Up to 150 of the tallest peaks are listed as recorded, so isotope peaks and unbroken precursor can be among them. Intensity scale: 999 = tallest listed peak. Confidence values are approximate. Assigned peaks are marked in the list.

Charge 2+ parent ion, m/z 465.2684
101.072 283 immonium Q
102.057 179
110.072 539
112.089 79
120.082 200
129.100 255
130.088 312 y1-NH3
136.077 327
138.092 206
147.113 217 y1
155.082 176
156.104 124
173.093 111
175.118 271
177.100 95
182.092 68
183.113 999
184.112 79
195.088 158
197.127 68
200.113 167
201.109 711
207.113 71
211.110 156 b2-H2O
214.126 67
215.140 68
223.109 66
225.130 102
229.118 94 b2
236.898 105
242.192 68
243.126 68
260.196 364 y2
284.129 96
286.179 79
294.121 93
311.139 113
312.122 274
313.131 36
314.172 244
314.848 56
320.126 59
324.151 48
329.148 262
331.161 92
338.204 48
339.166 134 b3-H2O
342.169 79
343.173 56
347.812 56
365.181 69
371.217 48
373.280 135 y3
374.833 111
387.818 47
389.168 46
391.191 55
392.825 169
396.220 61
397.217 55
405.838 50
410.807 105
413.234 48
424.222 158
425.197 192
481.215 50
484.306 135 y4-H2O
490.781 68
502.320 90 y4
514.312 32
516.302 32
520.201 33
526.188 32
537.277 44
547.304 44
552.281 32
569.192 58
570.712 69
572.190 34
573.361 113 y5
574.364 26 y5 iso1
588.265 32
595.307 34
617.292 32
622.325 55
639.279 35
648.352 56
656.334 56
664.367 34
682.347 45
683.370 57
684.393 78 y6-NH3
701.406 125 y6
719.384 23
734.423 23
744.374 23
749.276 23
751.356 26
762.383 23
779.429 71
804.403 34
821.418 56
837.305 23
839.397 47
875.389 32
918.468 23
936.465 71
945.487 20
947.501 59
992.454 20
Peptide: EVQAELLK, probability 0.99
Elemental formula: C41H72N10O14
Cleavages seen: 6 of 7
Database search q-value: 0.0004
Protein's organism: Corynebacterium glutamicum
Order taken from the database: E1-V2

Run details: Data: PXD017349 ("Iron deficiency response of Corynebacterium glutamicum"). This sample is of Corynebacterium glutamicum ATCC 13032 origin. Recorded for this sample: strain: ATCC 13032; genotype: wild type; material: cells; medium: glucose minimal medium; time: late exponential phase; treatment: regular iron; dose: 36 µM iron. Protease used: trypsin. Instrument of acquisition: TripleTOF 6600.